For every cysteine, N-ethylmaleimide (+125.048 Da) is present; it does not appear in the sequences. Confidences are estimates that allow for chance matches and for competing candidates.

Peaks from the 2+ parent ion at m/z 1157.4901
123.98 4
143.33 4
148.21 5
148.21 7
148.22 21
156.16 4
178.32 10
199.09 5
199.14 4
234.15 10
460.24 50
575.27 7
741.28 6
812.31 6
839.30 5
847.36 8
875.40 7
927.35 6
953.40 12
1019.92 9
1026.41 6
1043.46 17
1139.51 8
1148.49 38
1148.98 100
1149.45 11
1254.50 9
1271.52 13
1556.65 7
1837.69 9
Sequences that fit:
1) QFTDEHGEVCPANWDPESK (confidence 0.99)
Modified residues: only the fixed ones; Theoretical neutral mass: 2312.9644 Da; Cleavages seen: 9 of 18; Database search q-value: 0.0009; Precursor neutral mass: 2312.966 Da; Cleavage: one end was not made by the enzyme; Order not shown by the fragments: Q1-F2, T3-E5, G7-V9, P11-A12, N13-W14, P16-E17, S18-K19
Annotation:
123.98 4 ?
143.33 4 ?
148.21 5 ?
148.21 7 ?
148.22 21 ?
156.16 4 ?
178.32 10 ?
199.09 5 ?
199.14 4 ?
234.15 10 y2
460.24 50 y4
575.27 7 y5
741.28 6 b6-NH3
812.31 6 ?
839.30 5 ?
847.36 8 y14^2
875.40 7 y7
927.35 6 b8-NH3
953.40 12 ?
1019.92 9 y17^2
1026.41 6 b9-NH3
1043.46 17 b9
1139.51 8 ?
1148.49 38 precursor-H2O^2
1148.98 100 precursor-NH3^2
1149.45 11 ?
1254.50 9 y10-NH3
1271.52 13 b10
1556.65 7 y13
1837.69 9 b15-NH3

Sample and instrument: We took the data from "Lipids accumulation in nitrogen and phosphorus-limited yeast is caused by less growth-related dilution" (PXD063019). The study covers Yarrowia lipolytica and Rhodotorula toruloides. Sample conditions: strain: IFO0880; material: cells; method: label-free data-dependent acquisition, Orbitrap Fusion Lumos. Proteins were subjected to digestion with trypsin. The peptide ions were fragmented by HCD.